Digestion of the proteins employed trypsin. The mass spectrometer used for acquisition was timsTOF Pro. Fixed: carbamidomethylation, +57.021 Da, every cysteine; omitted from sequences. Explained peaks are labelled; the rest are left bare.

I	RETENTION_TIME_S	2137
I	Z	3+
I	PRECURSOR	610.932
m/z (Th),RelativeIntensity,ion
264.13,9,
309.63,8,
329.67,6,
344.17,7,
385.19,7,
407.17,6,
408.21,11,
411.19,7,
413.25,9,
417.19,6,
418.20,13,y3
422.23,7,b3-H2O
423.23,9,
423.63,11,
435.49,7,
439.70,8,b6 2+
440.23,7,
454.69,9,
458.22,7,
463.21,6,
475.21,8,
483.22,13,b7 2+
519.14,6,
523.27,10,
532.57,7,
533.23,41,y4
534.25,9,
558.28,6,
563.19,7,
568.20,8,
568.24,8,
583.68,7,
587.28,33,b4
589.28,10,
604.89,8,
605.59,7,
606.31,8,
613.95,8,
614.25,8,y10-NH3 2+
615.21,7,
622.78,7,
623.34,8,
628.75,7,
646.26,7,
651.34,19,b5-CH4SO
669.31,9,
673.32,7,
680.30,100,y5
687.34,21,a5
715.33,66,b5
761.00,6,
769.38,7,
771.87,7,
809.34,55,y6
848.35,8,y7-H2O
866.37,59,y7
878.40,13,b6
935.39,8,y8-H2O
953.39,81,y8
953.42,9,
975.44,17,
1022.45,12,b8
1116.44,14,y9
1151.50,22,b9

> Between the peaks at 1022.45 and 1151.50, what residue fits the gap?
The spacing of 129.05 matches glutamate (E), whose residue mass is 129.04.

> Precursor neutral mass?
The neutral mass is 1829.774 Da, from (m/z − 1.00728) × 3.

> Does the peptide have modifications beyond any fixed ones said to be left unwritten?
Yes, list oxidation on M4.

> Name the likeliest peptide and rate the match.
RPWM(ox)QYSGEFDENR
Conf.: confident

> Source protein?
alpha-N-acetylgalactosaminide alpha-2,6-sialyltransferase (LOC110488217, A0A8C7VIS4, Oncorhynchus mykiss), residues 296 to 309; it is shared, with other genes numbering 3.

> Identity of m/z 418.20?
The m/z 418.20 peak is y3, meaning the last 3 residues (ENR), charge 1+.

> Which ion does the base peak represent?
Ion: y5. m/z: 680.30. Corresponds to the last 5 residues (FDENR), charge 1+.